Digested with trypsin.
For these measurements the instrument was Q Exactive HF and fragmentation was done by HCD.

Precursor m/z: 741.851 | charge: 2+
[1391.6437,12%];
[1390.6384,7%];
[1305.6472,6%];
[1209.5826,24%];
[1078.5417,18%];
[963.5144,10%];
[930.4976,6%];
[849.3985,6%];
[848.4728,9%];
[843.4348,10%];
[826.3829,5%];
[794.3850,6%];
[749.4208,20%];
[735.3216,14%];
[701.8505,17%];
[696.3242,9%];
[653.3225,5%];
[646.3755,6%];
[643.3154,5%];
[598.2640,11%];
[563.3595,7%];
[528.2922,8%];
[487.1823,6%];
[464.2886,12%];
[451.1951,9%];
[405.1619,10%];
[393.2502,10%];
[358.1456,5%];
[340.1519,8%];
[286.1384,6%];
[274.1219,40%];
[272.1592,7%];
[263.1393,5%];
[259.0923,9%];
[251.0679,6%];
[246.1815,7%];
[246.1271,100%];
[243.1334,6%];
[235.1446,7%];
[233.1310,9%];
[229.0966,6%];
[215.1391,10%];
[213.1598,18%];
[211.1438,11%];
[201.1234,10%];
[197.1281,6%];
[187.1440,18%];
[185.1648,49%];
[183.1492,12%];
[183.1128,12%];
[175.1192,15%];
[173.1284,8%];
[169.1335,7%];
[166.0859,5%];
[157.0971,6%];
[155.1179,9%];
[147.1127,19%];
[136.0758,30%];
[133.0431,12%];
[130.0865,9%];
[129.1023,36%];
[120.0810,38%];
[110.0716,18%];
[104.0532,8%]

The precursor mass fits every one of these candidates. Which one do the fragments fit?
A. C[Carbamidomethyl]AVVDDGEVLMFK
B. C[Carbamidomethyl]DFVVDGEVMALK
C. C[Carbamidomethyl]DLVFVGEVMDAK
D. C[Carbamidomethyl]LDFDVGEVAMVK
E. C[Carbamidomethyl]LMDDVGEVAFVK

Selected: E, C[Carbamidomethyl]LMDDVGEVAFVK. Matching b and y ions: 1 for A, 1 for B, 1 for C, 4 for D and 11 for E.

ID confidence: confident, 99%
Identified fragments: a2 246.1271; b2 274.1219; imm. F 120.0810; y1-18 129.1023; y11 1209.5826; y7 749.4208; y1 147.1127; y10 1078.5417; a1 133.0431; y4 464.2886; y3 393.2502; y9 963.5144; b3 405.1619; y1-17 130.0865; imm. M 104.0532; y5 563.3595; y2 246.1815; y12-17 1305.6472; internal VG 157.0971; internal VGE 286.1384; y12-17^2 653.3225
Another precursor seems to contribute: VIEEVM[Oxidation]IGEDQLLHFSGC[Carbamidomethyl]K, charge 3, m/z 740.70; its peaks: b2 213.1598; y4 451.1951; y5 598.2640; y6 735.3216; y12 1390.6384